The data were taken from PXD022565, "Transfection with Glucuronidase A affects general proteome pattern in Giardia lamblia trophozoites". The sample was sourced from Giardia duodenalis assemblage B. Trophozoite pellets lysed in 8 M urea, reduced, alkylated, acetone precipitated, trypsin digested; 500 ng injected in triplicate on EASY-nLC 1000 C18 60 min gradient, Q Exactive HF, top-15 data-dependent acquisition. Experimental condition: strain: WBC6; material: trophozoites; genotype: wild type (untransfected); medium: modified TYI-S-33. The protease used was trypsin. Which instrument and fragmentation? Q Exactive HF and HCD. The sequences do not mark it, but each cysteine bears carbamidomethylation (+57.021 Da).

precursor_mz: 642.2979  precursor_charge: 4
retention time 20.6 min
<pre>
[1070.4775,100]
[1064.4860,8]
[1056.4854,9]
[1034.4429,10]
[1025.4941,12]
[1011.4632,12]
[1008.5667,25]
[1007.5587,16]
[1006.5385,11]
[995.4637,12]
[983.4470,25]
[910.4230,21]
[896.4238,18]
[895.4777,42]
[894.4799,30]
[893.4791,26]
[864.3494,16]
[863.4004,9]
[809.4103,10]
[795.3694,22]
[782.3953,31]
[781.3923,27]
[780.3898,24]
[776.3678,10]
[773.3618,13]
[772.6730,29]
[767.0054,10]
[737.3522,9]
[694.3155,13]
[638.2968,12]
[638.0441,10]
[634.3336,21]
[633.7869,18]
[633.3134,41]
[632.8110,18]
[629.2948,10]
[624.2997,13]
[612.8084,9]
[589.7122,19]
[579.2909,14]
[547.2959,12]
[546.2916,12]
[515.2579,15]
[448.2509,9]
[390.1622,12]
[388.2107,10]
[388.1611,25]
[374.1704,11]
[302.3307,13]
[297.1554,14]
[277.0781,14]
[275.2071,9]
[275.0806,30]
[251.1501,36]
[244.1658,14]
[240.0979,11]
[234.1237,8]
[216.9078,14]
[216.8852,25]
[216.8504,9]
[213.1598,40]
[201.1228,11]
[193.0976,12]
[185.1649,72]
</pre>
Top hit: LHHCAQCDQYREELENAHKK (0.90)
Modifications: only the fixed ones
Elemental formula: C106H164N36O35S2
Mass error: +0.9 ppm
Bond coverage: 5 of 19
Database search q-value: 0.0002
Order not fixed by the main ion series: L1-H2, C4-Q6, C7-E13, L14-H18
Explained peaks:
- b2, 251.1501
- y2, 275.2071
- b6^2, 374.1704
- b3, 388.2107
- precursor-17^4, 638.0441
- precursor-17^4+i, 638.2968
- y18^3, 772.6730
- b13^2, 864.3494
- y14^2, 910.4230
Probable co-eluting peptide: VLSSTTDMTATR (2+, m/z 641.82): b2 213.1598, y4 448.2509, y5 579.2909, y6 694.3155, y7 795.3694, y9 983.4470, y10 1070.4775